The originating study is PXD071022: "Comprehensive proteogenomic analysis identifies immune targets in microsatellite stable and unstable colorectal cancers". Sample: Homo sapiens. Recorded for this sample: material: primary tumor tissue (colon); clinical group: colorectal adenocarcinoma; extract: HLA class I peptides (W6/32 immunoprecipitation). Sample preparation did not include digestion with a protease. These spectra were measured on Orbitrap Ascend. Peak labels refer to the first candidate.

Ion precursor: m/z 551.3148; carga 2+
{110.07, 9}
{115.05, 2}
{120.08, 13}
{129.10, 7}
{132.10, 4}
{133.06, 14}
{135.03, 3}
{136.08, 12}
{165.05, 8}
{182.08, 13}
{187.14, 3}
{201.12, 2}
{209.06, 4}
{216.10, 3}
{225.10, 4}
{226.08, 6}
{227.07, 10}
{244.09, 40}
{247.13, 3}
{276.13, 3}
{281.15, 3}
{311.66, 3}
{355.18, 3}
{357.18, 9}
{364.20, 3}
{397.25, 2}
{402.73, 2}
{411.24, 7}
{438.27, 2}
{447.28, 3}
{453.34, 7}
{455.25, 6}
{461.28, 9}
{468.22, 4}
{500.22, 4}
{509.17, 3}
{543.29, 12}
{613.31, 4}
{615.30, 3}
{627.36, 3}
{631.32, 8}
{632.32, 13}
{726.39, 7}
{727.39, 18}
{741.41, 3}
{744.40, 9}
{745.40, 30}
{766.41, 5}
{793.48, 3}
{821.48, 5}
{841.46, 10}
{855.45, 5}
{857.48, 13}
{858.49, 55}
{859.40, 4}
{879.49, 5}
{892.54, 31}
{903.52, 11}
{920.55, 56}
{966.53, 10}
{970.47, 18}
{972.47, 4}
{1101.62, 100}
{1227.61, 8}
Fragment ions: prec at 1101.62 | b8 at 920.55 | y5 at 632.32 | y1 at 182.08 | imm F at 120.08 | imm Y at 136.08 | b8-NH3 at 903.52 | b7++ at 411.24 | b7 at 821.48 | a7 at 793.48 | y2 at 281.15 | b7-NH3++ at 402.73
Matches:
* KKRGFGFVY (prob. 90%)
PTMs: none
Elemental formula: C54H80N14O11
Calculated mass: 1100.6131 Da
Share of listed intensity explained: 35%
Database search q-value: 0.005
Protein: Heterogeneous nuclear ribonucleoprotein A0 (HNRNPA0, Q13151)
Precursor neutral mass: 1100.615 Da
Looks chimeric with: DQLLRNNDL (2+, m/z 550.79): y1 at 132.10 | b2 at 244.09 | y2 at 247.13 | b3 at 357.18 | y5 at 631.32 | y6 at 744.40 | y7 at 857.48